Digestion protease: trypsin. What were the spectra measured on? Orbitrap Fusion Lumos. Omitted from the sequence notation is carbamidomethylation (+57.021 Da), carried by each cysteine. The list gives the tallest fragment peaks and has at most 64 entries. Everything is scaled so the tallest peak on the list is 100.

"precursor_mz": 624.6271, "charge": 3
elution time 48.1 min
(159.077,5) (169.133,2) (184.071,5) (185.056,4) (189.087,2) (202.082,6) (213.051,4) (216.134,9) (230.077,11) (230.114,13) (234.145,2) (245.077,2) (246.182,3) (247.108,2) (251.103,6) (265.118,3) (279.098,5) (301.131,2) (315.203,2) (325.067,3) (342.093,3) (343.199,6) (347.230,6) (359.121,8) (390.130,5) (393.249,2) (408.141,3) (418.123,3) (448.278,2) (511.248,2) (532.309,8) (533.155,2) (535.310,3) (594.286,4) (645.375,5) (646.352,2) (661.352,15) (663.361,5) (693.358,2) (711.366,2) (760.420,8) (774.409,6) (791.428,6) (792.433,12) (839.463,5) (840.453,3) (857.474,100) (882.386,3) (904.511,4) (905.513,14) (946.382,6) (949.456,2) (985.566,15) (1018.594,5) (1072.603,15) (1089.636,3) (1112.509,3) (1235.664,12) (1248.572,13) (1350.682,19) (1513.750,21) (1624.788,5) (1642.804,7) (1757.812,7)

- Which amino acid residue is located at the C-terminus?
  Lysine, written K.

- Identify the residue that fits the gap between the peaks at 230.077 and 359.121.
  The gap is 129.044, which matches glutamate (E), residue mass 129.043.

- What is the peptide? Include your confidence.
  {"NDEYDYSKPVEGQTVK": 0.99}

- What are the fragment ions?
  m/z 202.082: a2
m/z 213.051: b2-17
m/z 216.134: SK internal
m/z 230.077: b2
m/z 230.114: QT internal
m/z 245.077: DE internal
m/z 246.182: y2
m/z 251.103: YS internal
m/z 279.098: YD internal
m/z 342.093: b3-17
m/z 347.230: y3
m/z 359.121: b3
m/z 390.130: DEY-18 internal
m/z 408.141: DEY internal
m/z 511.248: PVEGQ internal
m/z 532.309: y5
m/z 661.352: y6
m/z 760.420: y7
m/z 839.463: y8-18
m/z 840.453: y8-17
m/z 857.474: y8
m/z 985.566: y9
m/z 1072.603: y10
m/z 1235.664: y11
m/z 1350.682: y12
m/z 1513.750: y13
m/z 1624.788: y14-18
m/z 1642.804: y14
m/z 1757.812: y15

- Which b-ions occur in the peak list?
  b2 and b3.